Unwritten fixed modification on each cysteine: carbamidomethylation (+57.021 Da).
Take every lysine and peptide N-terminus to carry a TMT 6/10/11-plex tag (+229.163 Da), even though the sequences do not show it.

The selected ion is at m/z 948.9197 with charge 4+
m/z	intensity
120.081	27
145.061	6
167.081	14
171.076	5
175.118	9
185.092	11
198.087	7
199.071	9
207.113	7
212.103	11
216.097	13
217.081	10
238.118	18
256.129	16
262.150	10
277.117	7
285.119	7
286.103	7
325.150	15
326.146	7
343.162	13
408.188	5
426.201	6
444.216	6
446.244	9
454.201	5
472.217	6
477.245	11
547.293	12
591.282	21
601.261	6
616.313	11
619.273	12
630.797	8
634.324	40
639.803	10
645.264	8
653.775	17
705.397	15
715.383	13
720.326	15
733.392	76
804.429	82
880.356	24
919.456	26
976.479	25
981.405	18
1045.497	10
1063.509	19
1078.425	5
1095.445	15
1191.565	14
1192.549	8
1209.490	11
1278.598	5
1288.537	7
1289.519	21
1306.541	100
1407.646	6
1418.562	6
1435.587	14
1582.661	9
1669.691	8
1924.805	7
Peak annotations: y1 +R = 175.118, y2 +S = 262.150, y4 +SQ = 477.245, y5 +N = 591.282, y6 +E = 720.326, y7 +C = 880.356, y8 +T = 981.405, y9 +N = 1095.445, y10 +N = 1209.490, y11 +P = 1306.541, y11(2+) = 653.775, y12 +E = 1435.587, y13 +F = 1582.661, y14 +S = 1669.691, y17 +PSA = 1924.805, b2 +SE = 446.244, b3 +T = 547.293, b4 +S = 634.324, b5 +V = 733.392, b6 +A = 804.429, b7 +N[Deamidated] = 919.456, b8 +G = 976.479, b9 +S = 1063.509, b10 +Q = 1191.565, b11 +S = 1278.598, b12 +E = 1407.646, y9-NH3 = 1078.425, y11-H2O = 1288.537, y11-NH3 = 1289.519, y11-NH3(2+) = 645.264, y12-NH3 = 1418.562, b4-H2O = 616.313, b5-H2O = 715.383, b9-H2O = 1045.497, a5 = 705.397, int GS = 145.061, int PS-H2O = 167.081, int PS = 185.092, int SQ-H2O = 198.087, int SE-H2O = 199.071, int PN = 212.103, int SQ = 216.097, int SE = 217.081, int PSA-H2O = 238.118, int PSA = 256.129, int FE = 277.117, int PNN = 326.146, int VAN[Deamidated]G = 343.162, int PSASFE = 619.273, immonium F = 120.081
Putative peptide: SETSVAN[Deamidated]GSQSESSVSTPSASFEPNNTCENSQSR
Chance of being right: 99%
Modified residues: deamidation on N7
Elemental formula: C147[13C]4H239N44[15N]O67S
Cleavages seen: 25 of 33
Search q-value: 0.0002
Source protein: UBX domain-containing protein 4 (UBXN4, Q92575)
Residues: 117-150
Measured neutral mass: 3791.650 Da

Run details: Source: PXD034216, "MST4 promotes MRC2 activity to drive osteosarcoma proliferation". In terms of species, the sample is from Homo sapiens. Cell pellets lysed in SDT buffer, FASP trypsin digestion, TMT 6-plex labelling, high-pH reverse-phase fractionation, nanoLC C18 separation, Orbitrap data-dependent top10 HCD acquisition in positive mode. Sample details: strain: SaOS-2; material: osteosarcoma cells; tmt mix: MST4 overexpression and empty vector control, three replicates each. For digestion, trypsin was used. Instrument: Orbitrap Fusion (fragmentation by HCD).